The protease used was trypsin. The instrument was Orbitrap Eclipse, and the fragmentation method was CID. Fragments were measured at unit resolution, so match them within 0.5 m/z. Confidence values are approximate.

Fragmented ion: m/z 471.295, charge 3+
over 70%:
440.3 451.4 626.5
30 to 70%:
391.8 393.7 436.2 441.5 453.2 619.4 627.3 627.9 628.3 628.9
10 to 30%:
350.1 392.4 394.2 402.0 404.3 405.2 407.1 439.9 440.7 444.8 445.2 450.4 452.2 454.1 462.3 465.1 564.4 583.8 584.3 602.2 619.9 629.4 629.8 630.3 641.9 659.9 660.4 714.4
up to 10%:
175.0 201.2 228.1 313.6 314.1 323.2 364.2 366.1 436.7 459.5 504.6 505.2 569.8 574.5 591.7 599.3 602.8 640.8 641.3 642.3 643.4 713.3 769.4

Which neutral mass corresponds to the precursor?
Multiplying (m/z − 1.00728) by 3 gives a neutral mass of 1410.863 Da.

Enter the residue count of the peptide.
It contains 10 residues.

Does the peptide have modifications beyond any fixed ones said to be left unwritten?
Yes. Modification entry: a TMTpro tag on the N-terminus.

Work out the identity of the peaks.
175.0 y1 +R
626.5 y6
313.6 y6(2+)
391.8 y7(2+) +R
505.2 y9(2+) +PE
404.3 b1 +(tmtpro)-V
393.7 b4(2+) +PER
583.8 b8(2+)
619.4 b9(2+) +A
228.1 y2-18
769.4 b4-17
627.3 y6 M+1

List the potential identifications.
(tmtpro)-VPERPGLLAR, confident

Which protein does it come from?
Enhanced intracellular survival protein (KY5_2754, A0A291Q828), residues 177 to 186.

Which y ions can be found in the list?
y1, y6, y7 and y9.

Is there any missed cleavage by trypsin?
It has none.

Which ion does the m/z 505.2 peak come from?
The peak at m/z 505.2 belongs to y9(2+), i.e. the last 9 residues (PERPGLLAR), charge 2+.